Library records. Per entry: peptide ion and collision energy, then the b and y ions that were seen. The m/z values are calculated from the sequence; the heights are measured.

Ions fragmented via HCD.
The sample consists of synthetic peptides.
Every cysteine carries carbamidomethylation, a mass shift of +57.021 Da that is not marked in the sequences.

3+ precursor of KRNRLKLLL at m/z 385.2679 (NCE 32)
132.102 66 y1
245.186 8 y2
278.177 10 b4^2+
285.203 2 b2
334.719 10 b5^2+
398.767 100 b6^2+
455.309 85 b7^2+
511.851 50 b8^2+
555.347 2 b4
668.431 7 b5
796.526 3 b6
909.610 5 b7

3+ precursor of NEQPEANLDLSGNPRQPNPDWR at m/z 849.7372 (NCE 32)
175.119 5 y1
244.093 15 b2
361.198 60 y2
372.151 15 b3
573.278 2 y4
583.297 1 y9^2+
668.829 2 y11^2+
712.345 6 y12^2+
768.887 24 y13^2+
784.374 5 y6
826.400 11 y14^2+
882.942 10 y15^2+
912.432 1 y7
939.964 12 y16^2+
975.482 19 y17^2+
1040.004 9 y18^2+
1088.530 100 y19^2+
1152.559 3 y20^2+
1165.586 1 y9

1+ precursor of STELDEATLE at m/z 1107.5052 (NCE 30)
148.060 9 y1
189.087 26 b2
261.145 26 y2
318.130 100 b3
431.214 50 b4
546.241 69 b5
675.283 31 b6
746.320 25 b7
847.368 18 b8

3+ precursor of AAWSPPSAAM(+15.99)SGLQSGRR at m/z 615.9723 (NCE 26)
143.081 3 b2
329.161 7 b3
416.193 9 b4
610.298 6 b6
618.809 2 y12^2+
667.336 16 y13^2+
715.862 100 y14^2+
759.378 64 y15^2+
852.418 15 y16^2+

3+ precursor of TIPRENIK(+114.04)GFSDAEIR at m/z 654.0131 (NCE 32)
175.119 5 y1
215.139 8 b2
288.203 10 y2
488.283 11 y4
568.788 3 y9^2+
603.310 5 y5
690.342 12 y6
711.378 4 b6
824.462 6 b7
824.924 2 y13^2+
837.410 7 y7
873.450 100 y14^2+
894.432 29 y8
1136.569 3 y9

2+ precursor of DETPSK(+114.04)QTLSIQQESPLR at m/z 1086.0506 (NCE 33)
175.119 10 y1
245.077 19 b2
346.124 10 b3
385.256 22 y3
472.288 37 y4
601.330 13 y5
729.389 23 y6
772.347 5 b6
821.450 10 y13^2+
857.448 49 y7
864.966 6 y14^2+
900.406 5 b7
913.492 63 y15^2+
964.016 13 y16^2+
970.532 29 y8
1057.564 100 y9
1170.648 47 y10
1271.695 94 y11
1399.754 72 y12
1641.892 9 y13
1728.924 9 y14
1825.977 9 y15

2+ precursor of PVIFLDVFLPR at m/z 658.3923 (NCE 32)
175.119 4 y1
197.128 100 b2
272.172 15 y2
310.213 33 b3
385.256 5 y3
457.281 13 b4
532.324 12 y4
570.365 3 b5
631.393 28 y5
685.392 4 b6
746.420 44 y6
784.460 1 b7
859.504 37 y7
1006.572 75 y8
1119.656 70 y9
1218.724 11 y10

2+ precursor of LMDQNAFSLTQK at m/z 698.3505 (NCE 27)
147.113 10 y1
245.132 22 b2
275.171 6 y2
360.159 15 b3
376.219 23 y3
488.217 5 b4
489.303 9 y4
518.775 4 y9^2+
576.335 29 y5
602.260 4 b5
641.808 8 y11^2+
673.297 8 b6
723.404 48 y6
794.441 31 y7
908.484 40 y8
1036.542 17 y9
1151.569 100 y10
1282.610 8 y11

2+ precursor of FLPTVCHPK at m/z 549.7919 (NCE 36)
147.113 8 y1
244.166 43 y2
261.160 14 b2
371.189 3 y6^2+
381.224 20 y3
419.716 89 y7^2+
476.258 4 y8^2+
541.255 30 y4
640.324 51 y5
741.371 82 y6
838.424 100 y7